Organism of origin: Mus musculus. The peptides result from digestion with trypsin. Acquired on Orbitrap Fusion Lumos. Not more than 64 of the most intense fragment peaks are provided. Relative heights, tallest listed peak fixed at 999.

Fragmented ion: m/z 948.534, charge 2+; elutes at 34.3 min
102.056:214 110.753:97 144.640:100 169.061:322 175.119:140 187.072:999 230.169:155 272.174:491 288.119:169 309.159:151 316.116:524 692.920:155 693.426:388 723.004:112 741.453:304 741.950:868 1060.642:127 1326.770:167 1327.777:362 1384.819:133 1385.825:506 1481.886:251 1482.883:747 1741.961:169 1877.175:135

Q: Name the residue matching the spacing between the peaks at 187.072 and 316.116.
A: For a gap of 129.044, the match is glutamate (E), with residue mass 129.043.

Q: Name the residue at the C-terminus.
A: R, arginine.

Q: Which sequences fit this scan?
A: [+42.0106]-SGEVPPNINIK[+304.2071]EPR (99%)

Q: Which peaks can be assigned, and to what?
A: y1 = 175.119; y2 = 272.174; y6 = 1060.642; y9 = 1384.819; y9^2 = 692.920; y10 = 1481.886; y10^2 = 741.453; b2 = 187.072; b3 = 316.116; b2-H2O = 169.061; a1 = 102.056; a3 = 288.119; int PPN = 309.159